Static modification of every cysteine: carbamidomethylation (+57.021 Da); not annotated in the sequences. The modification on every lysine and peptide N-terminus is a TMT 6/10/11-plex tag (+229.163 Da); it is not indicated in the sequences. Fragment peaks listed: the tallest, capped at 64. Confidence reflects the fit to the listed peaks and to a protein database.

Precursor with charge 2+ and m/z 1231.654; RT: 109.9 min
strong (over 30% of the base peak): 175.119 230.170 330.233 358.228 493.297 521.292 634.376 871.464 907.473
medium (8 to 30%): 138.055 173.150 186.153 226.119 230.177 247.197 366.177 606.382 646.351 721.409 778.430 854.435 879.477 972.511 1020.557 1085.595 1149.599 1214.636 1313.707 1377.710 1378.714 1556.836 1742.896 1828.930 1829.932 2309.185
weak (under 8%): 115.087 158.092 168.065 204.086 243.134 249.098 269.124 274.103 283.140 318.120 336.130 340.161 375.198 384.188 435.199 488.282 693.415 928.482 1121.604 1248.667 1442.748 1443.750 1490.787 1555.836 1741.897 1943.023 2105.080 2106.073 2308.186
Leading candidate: QYLSGELEVELTPQGTLAER - very high, 99%
Mods: only the fixed ones
Backbone bonds with an ion: 16 of 19
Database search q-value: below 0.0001
Protein match: Succinyl-CoA:3-ketoacid coenzyme A transferase 1, mitochondrial (OXCT1, P55809)
Protein positions: 125-144
Order not fixed by the main ion series: P13-Q14, G15-T16, A18-E19
Peak annotations: 158.09 = y1-NH3, 175.12 = y1, 226.12 = int PQ, 230.17 = intact tag, 243.13 = int EL, 274.10 = int SGE, 283.14 = int PQG, 330.23 = a1, 358.23 = b1, 375.20 = y3, 384.19 = int TPQG, 488.28 = y4, 493.30 = a2, 521.29 = b2, 606.38 = a3, 634.38 = b3, 646.35 = y6, 693.42 = a4, 721.41 = b4, 778.43 = b5, 854.44 = y8-NH3, 871.46 = y8, 879.48 = a6, 907.47 = b6, 972.51 = y9, 1020.56 = b7, 1085.60 = y10, 1121.60 = a8, 1149.60 = b8, 1214.64 = y11, 1248.67 = b9, 1313.71 = y12, 1377.71 = b10, 1378.71 = b10 isotope, 1442.75 = y13, 1443.75 = y13 isotope, 1490.79 = b11, 1555.84 = y14, 1556.84 = y14 isotope, 1741.90 = y16, 1742.90 = y16 isotope, 1828.93 = y17, 1829.93 = y17 isotope, 2105.08 = y19, 2106.07 = y19 isotope

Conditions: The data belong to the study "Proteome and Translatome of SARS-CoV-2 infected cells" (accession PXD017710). The biological source of the sample is Homo sapiens. The sample: run type: fraction series; material: cells; fraction: 3. The peptides result from digestion with trypsin. How were the spectra acquired? On Q Exactive HF, using HCD.